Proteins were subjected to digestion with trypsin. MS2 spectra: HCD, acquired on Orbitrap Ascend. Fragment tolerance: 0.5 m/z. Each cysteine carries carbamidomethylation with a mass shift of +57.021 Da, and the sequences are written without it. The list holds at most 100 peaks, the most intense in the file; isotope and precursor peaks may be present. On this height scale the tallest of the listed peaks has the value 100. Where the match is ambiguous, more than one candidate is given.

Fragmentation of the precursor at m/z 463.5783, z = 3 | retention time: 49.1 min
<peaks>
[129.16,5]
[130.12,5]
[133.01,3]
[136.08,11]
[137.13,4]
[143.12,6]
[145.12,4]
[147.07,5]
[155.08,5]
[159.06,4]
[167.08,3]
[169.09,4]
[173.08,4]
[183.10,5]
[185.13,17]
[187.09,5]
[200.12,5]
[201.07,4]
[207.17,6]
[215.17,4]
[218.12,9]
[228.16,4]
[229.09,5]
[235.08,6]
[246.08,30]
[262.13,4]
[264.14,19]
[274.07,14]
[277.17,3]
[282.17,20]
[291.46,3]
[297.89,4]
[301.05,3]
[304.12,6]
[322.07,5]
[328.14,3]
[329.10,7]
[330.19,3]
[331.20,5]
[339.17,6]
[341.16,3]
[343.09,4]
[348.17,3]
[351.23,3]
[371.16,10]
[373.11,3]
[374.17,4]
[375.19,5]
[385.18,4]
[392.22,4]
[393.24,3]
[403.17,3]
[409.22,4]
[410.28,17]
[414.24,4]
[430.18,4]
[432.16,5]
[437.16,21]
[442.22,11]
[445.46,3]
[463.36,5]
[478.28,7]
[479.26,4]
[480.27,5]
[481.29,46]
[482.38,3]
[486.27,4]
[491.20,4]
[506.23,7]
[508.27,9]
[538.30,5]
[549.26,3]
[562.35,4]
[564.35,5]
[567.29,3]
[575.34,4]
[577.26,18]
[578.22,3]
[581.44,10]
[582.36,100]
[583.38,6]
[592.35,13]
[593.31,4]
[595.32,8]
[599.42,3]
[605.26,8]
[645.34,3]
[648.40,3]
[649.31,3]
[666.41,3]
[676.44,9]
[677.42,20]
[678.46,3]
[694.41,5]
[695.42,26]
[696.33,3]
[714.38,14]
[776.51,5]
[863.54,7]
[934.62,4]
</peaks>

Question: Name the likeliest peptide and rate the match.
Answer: CLYASVLTAQPR[Label:13C(6)15N(4)]
How sure: very high
Next best: none

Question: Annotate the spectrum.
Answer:
582.36: y5+
481.29: y4+
246.08: a2+
695.42: y6+
437.16: b3+
677.42: y6-H2O+
282.17: y2+
264.14: y2-H2O+
577.26: b5-H2O+
410.28: y3+
185.13: y1+
274.07: b2+
136.08: imm(Y)
508.27: b4+
595.32: b5+
583.38: y5+ iso1
564.35: y5-H2O+
694.41: b6+
409.22: a3+
696.33: y6+ iso1
482.38: y4+ iso1
133.01: a1+
678.46: y6-H2O+ iso1
578.22: b5-H2O+ iso1

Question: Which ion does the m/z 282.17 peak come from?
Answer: The peak at m/z 282.17 belongs to y2+, i.e. the last 2 residues (PR), charge 1+.

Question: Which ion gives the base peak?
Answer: The ion y5+ accounts for m/z 582.36: the last 5 residues (TAQPR), charge 1+.